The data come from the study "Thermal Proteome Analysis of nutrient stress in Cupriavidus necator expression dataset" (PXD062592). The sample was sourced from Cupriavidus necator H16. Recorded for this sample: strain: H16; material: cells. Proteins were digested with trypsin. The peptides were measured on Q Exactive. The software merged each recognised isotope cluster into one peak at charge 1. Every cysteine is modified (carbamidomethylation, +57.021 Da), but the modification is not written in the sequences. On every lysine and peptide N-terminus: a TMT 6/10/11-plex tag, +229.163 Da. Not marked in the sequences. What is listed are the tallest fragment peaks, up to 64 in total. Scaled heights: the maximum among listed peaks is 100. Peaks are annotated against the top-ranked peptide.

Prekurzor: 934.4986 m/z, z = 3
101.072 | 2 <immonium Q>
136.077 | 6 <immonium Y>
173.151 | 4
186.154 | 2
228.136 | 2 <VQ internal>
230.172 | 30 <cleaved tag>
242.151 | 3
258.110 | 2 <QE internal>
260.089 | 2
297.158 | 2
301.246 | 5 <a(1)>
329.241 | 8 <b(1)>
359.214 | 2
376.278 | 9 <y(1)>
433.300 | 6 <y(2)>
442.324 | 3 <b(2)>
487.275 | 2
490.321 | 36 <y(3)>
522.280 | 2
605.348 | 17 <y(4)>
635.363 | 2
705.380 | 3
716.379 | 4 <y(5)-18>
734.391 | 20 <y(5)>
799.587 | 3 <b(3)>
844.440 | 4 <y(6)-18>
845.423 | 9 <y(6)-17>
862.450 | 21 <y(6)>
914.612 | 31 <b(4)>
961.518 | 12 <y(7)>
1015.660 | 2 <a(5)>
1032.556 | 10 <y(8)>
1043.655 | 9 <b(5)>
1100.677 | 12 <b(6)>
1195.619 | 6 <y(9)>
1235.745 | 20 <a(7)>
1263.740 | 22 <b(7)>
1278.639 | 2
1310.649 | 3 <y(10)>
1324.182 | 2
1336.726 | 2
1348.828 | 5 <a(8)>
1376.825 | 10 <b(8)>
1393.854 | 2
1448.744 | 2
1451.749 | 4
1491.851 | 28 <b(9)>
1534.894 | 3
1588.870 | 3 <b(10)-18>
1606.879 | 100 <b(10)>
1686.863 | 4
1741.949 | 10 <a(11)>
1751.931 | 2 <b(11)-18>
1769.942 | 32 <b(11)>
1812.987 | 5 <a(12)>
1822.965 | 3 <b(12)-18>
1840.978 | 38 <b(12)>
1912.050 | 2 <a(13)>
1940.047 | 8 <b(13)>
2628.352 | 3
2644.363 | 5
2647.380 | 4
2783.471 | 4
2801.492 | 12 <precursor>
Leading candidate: VLKDEGYIDDYAVQEDGGK (confidence 99%)
Elemental formula: C116[13C]12H200N25[15N]3O41 | Theoretical neutral mass: 2800.4739 Da | Error: +0.0 ppm | Intensity explained: 91% | Backbone bonds with an ion: 18 of 18 | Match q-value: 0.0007 | Species: Cupriavidus necator | Residues whose order the peaks leave open: none